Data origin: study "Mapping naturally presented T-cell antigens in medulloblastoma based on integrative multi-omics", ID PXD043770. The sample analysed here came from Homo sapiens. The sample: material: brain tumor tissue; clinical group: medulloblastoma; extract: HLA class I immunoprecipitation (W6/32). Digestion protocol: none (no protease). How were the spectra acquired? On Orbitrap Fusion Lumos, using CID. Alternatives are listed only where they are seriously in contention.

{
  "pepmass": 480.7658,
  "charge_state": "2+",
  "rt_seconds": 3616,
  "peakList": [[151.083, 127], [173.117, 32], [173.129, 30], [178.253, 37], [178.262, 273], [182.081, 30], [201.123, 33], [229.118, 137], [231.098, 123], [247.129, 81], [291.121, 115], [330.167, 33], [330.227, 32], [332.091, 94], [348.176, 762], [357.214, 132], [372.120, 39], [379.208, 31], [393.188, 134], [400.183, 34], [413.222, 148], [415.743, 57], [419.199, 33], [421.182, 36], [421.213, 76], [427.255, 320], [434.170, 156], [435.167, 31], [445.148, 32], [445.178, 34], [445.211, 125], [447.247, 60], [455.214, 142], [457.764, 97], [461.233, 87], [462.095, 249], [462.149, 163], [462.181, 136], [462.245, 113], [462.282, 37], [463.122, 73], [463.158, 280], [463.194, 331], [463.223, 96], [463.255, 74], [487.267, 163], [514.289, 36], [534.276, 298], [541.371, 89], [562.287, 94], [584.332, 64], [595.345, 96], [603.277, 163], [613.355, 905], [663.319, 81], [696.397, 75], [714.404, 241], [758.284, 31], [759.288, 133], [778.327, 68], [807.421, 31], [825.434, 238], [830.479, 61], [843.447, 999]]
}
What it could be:
  LLAESVTEV - almost certain
Mods: none | Monoisotopic mass: 959.5175 Da | Error: -0.5 ppm | Matched intensity: 50% | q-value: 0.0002 | Neutral mass: 959.517 Da | Stretches of unproven order: L1-A3
Annotation: VT-CO internal 173.129 | VT internal 201.123 | y2-H2O 229.118 | TE internal 231.098 | y2 247.129 | y3-H2O 330.167 | y3 348.176 | b4 427.255 | y4 447.247 | b5 514.289 | y5 534.276 | b6-H2O 595.345 | b6 613.355 | y6 663.319 | b7-H2O 696.397 | b7 714.404 | b8-H2O 825.434 | b8 843.447